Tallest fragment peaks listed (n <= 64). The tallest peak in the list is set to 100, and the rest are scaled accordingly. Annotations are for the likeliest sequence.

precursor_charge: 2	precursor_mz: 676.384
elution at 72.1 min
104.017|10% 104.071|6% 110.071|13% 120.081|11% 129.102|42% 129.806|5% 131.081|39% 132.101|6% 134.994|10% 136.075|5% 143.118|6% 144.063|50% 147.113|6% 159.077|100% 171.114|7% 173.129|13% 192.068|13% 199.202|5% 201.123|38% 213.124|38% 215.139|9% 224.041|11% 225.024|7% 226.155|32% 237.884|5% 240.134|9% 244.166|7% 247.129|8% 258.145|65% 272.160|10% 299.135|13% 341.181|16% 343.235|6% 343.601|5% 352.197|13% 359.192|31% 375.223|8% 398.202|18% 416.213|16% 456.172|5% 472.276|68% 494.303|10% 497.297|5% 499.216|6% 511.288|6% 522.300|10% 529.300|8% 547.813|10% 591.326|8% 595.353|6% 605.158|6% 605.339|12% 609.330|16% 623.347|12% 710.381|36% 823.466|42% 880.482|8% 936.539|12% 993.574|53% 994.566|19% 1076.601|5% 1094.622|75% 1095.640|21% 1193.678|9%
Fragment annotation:
132.101 y1 +I
247.129 y2 +D
375.223 y3 +K
472.276 y4 +P
609.330 y5 +H
710.381 y6 +T
823.466 y7 +I
936.539 y8 +I
993.574 y9 +G
1094.622 y10 +T
547.813 y10++
1193.678 y11 +V
159.077 b2 +SA
258.145 b3 +V
359.192 b4 +T
416.213 b5 +G
529.300 b6 +I
880.482 b9 +ITH
591.326 y5-H2O
1076.601 y10-H2O
240.134 b3-H2O
341.181 b4-H2O
398.202 b5-H2O
511.288 b6-H2O
131.081 a2
143.118 int(AV-CO)
171.114 int(AV)
173.129 int(VT-CO)
201.123 int(VT)
215.139 int(IT)
226.155 int(PK)
272.160 int(AVT)
352.197 int(ITH)
110.071 imm H
Top hit: SAVTGIITHPKDI
Probability correct: 99%
PTMs: none
Molecular formula: C60H102N16O19
Calculated monoisotopic mass: 1350.7507 Da
Intensity explained: 69%
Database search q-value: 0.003
Protein: 3-isopropylmalate dehydratase large subunit (leuC, A0A2Z6AYN1)
Residues: 407-419
Protein's organism: Desulfovibrio ferrophilus
Observed mass: 1350.753 Da
Specificity: one end was not made by the enzyme
Residues the ladder does not order: S1-A2

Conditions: This one is from Desulfovibrio ferrophilus. Sample conditions: strain: IS5; material: whole cells. Digestion of the proteins employed trypsin. Acquisition instrument: Q Exactive HF.